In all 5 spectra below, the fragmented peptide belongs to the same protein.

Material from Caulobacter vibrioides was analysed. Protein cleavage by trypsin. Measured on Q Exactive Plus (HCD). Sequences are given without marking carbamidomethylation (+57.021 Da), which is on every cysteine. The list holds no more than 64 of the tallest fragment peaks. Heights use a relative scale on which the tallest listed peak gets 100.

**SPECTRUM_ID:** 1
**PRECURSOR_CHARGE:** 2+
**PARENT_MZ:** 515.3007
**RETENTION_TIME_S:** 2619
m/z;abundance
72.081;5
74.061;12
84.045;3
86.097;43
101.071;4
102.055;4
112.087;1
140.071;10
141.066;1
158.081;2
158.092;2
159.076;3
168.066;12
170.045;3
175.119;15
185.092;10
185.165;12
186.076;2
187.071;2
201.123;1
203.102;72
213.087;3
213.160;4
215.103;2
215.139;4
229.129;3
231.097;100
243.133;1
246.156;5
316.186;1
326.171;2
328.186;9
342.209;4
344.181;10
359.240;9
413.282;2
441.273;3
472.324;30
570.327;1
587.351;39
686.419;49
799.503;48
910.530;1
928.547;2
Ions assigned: 72.08 V immonium | 74.06 a1 | 84.05 E-H2O immonium | 86.10 L/I immonium | 102.06 E immonium | 112.09 R-NH3 immonium | 158.09 y1-NH3 | 175.12 y1 | 185.17 int. IV-CO | 203.10 a2 | 213.09 b2-H2O | 213.16 int. IV | 215.10 int. VD | 215.14 int. EI-CO | 229.13 y2-NH3 | 231.10 b2 | 243.13 int. EI | 246.16 y2 | 316.19 a3 | 326.17 b3-H2O | 328.19 int. IVD | 344.18 b3 | 359.24 y3 | 441.27 int. IVDI | 472.32 y4 | 570.33 y5-NH3 | 587.35 y5 | 686.42 y6 | 799.50 y7 | 910.53 y8-H2O | 928.55 y8
Top hit: TEIVDIIAR, near certain

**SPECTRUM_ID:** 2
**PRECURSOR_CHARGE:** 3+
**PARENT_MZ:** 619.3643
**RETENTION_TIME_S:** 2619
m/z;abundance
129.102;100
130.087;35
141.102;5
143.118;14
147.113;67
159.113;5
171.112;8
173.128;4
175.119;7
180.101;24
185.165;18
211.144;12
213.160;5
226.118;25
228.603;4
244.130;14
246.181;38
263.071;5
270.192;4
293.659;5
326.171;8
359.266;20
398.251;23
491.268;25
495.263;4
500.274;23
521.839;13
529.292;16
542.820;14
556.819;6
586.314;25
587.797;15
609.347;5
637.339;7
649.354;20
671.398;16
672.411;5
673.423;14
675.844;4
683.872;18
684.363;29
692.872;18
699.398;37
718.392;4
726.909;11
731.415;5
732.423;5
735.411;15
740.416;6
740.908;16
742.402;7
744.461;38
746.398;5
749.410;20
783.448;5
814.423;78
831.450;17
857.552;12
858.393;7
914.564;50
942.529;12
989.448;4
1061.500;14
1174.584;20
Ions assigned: 129.10 y1-H2O | 130.09 y1-NH3 | 143.12 int. GL-CO | 147.11 y1 | 171.11 int. GL | 185.17 int. LV-CO | 213.16 int. LV | 244.13 int. DK | 246.18 y2 | 270.19 b2 | 293.66 b5^2 | 359.27 y3 | 398.25 b3 | 491.27 b9-H2O^2 | 500.27 b9^2 | 521.84 y10^2 | 529.29 b4 | 556.82 b10^2 | 586.31 b5 | 649.35 b12^2 | 671.40 a6 | 673.42 y6 | 683.87 b13-H2O^2 | 684.36 b13-NH3^2 | 692.87 b13^2 | 699.40 b6 | 740.42 b14-H2O^2 | 740.91 b14-NH3^2 | 744.46 y7 | 749.41 b14^2 | 814.42 b7 | 857.55 y8 | 914.56 y9 | 942.53 b8
Top hit: RLQMGLDKGLANSILVK, near certain

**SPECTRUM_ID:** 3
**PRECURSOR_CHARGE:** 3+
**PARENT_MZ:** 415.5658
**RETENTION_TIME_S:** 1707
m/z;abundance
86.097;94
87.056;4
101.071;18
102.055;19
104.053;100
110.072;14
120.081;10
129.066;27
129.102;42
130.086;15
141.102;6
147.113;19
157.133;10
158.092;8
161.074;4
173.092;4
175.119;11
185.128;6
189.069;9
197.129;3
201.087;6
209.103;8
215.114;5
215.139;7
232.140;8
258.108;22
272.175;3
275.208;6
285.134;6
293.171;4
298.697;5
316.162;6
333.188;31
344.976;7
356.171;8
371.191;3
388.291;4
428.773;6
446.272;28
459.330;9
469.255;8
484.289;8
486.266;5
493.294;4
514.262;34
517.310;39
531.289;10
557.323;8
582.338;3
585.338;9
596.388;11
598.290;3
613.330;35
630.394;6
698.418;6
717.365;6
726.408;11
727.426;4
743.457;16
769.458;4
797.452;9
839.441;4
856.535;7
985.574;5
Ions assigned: 86.10 L/I immonium | 101.07 int. GA-CO | 102.06 E immonium | 104.05 M immonium | 110.07 H immonium | 120.08 F immonium | 129.07 int. GA | 129.10 y1-H2O | 130.09 y1-NH3 | 147.11 y1 | 157.13 int. AL-CO | 161.07 a2 | 173.09 int. AE-CO | 185.13 int. AL | 189.07 b2 | 201.09 int. AE | 209.10 int. HA | 258.11 int. GAE | 275.21 y2 | 285.13 int. FH | 298.70 y5^2 | 356.17 int. FHA | 371.19 int. GAEI | 388.29 y3 | 428.77 y7^2 | 459.33 y4 | 469.26 int. IFHA | 484.29 y8-H2O^2 | 493.29 y8^2 | 557.32 y10^2 | 596.39 y5 | 743.46 y6 | 856.54 y7 | 985.57 y8
Top hit: MGAEIFHALKK, near certain
Probable second peptide in the scan: VREEVLALTGR, charge 3, m/z 414.91; its peaks: 175.12 y1 | 232.14 y2 | 333.19 y3 | 446.27 y4 | 514.26 b4 | 517.31 y5 | 613.33 b5 | 630.39 y6 | 726.41 b6 | 797.45 b7

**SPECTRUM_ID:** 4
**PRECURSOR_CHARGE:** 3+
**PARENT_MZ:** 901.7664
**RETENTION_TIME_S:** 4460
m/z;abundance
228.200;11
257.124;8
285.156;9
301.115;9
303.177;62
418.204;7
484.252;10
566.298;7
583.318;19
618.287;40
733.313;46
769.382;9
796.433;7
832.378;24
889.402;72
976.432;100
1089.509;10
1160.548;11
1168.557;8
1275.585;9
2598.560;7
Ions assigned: 257.12 int. QQ | 285.16 b3 | 301.12 int. NGE | 303.18 y2 | 418.20 y3 | 484.25 b5 | 566.30 b6-NH3 | 583.32 b6 | 618.29 y5 | 733.31 y6 | 769.38 b8 | 832.38 y7 | 889.40 y8 | 976.43 y9 | 1089.51 y10 | 1160.55 y11 | 1168.56 b12 | 1275.59 y12
Top hit: GVQQAVDAVNGEIFDALSGVDAEDQR, near certain

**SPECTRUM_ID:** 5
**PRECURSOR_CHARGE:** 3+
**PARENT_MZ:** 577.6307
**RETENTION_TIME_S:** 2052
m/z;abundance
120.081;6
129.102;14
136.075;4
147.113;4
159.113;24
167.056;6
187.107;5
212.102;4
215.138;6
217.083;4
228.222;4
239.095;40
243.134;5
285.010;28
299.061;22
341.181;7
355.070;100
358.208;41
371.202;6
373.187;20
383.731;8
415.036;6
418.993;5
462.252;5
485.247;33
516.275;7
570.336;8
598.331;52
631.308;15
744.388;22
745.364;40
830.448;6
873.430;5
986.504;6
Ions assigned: 120.08 b2-NH3^2 | 129.10 y1-H2O | 147.11 y1 | 212.10 int. PN | 215.14 int. IE-CO | 243.13 int. IE | 341.18 y3-NH3 | 358.21 y3 | 371.20 b3 | 373.19 b6^2 | 485.25 b4 | 516.28 y5 | 570.34 a5 | 598.33 b5 | 631.31 y6 | 744.39 y7 | 745.36 b6 | 873.43 y8 | 986.50 y9
Top hit: RVDNLM(+15.99)IELDGTPNK, near certain

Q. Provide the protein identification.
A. Enolase (eno, B8GW68).

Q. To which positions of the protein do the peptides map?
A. TEIVDIIAR (2-10), GVQQAVDAVNGEIFDALSGVDAEDQR (63-88), RVDNLMIELDGTPNK (89-103), MGAEIFHALKK (181-191), RLQMGLDKGLANSILVK (321-337).

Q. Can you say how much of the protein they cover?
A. Together they cover 78 out of 426 residues (18%).